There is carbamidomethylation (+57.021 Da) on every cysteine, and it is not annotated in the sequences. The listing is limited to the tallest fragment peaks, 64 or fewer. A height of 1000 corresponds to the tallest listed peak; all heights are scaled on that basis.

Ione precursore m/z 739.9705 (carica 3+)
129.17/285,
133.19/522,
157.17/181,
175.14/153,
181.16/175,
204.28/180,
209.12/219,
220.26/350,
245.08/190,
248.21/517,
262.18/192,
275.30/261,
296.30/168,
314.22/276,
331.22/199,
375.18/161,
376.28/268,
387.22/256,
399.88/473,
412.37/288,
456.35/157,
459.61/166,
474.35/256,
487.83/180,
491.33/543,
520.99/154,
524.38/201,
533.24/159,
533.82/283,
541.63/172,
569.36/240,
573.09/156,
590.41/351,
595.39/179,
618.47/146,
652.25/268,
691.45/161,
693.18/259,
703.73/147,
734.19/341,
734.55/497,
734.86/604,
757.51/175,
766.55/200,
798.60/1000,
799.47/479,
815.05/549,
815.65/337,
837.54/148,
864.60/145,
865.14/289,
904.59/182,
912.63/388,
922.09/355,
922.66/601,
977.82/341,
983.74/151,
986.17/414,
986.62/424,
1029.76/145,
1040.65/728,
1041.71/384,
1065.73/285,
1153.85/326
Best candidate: CSQDVDECALGANPCEHAGK (confidence 0.99)
Mods: only the fixed ones; Formula: C86H136N28O35S3; Theoretical neutral mass: 2216.8885 Da; Explained intensity: 53%; Bonds covered: 15 of 19; Protein: Neurogenic locus notch homolog protein 1 (Notch1, Q01705); Position in protein: 409-428; Precursor neutral mass: 2216.890 Da; Peptide ends: one end was not made by the enzyme; Stretches of unproven order: C8-A9, P14-E16, G19-K20
Fragment ions:
133.19 → a1
204.28 → y2
220.26 → a2
248.21 → b2
275.30 → y3
376.28 → b3
399.88 → y7^2
412.37 → y4
491.33 → b4
520.99 → y10^2
524.38 → y5-NH3
590.41 → b5
618.47 → b11^2
693.18 → y13^2
734.19 → parent-H2O^3
757.51 → y14^2
798.60 → y7
799.47 → y7 13C
815.05 → y15^2
864.60 → y16^2
912.63 → y8
922.09 → y17^2
983.74 → y9
986.17 → y18^2
1029.76 → y19^2
1040.65 → y10
1041.71 → y10 13C
1153.85 → y11

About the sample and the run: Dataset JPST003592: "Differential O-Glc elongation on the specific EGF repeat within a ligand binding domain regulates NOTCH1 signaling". The study covers Homo sapiens and Mus musculus. Proteolytic enzyme: trypsin. Acquisition details: instrument Orbitrap Fusion, fragmentation HCD. Expect fragment mass errors of up to 0.5 m/z.